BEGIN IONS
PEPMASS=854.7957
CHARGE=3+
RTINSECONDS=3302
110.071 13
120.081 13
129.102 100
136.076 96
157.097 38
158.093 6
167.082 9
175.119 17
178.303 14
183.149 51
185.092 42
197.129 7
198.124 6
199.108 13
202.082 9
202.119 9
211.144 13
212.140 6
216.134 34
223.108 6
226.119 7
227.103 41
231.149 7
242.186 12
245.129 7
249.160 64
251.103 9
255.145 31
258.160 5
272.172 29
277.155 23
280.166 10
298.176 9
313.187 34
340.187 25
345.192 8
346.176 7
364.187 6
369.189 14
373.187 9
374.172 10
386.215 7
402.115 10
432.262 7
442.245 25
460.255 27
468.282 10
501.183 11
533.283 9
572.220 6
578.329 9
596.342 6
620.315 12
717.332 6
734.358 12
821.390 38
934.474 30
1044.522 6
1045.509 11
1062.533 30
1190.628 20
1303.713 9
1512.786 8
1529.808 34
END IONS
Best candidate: IYSPIPSKFPELKQLSNSFNPR (confidence 99%)
Modifications: none | Calculated mass: 2561.3642 Da | Mass error: +0.4 ppm | Share of listed intensity explained: 79% | Bond coverage: 14 of 21 | Protein match: Tyrosinase copper-binding domain-containing protein (O3P69_004987, A0AAW0UCQ1) | Taxon: Scylla paramamosain | Measured neutral mass: 2561.365 Da | Residues whose order the peaks leave open: I1-Y2, P4-F9, P10-E11
Identified fragments: 175.119: y1; 272.172: y2; 386.215: y3; 533.283: y4; 620.315: y5; 734.358: y6; 821.390: y7; 934.474: y8; 1062.533: y9; 1190.628: y10; 1303.713: y11; 1529.808: y13; 277.155: b2; 364.187: b3; 158.093: y1-NH3; 255.145: y2-NH3; 369.189: y3-NH3; 717.332: y6-NH3; 1044.522: y9-H2O; 1045.509: y9-NH3; 1512.786: y13-NH3; 346.176: b3-H2O; 249.160: a2; 157.097: int SP-CO; 167.082: int SP-H2O; 183.149: int PI-CO; 185.092: int SP; 198.124: int SK-H2O; 199.108: int PE-CO; 202.082: int SN; 211.144: int PI; 216.134: int SK; 223.108: int YS-CO; 227.103: int PE; 242.186: int LK; 245.129: int FP; 251.103: int YS; 280.166: int SPI-H2O; 298.176: int SPI; 313.187: int PSK; 340.187: int PEL; 374.172: int FPE; 460.255: int PSKF; 468.282: int PELK; 596.342: int PELKQ; 120.081: imm(F); 136.076: imm(Y)

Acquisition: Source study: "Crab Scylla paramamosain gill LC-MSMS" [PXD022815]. The sample was sourced from Scylla paramamosain. Protease for the digest: trypsin. Which instrument and fragmentation? Orbitrap Fusion Lumos and HCD.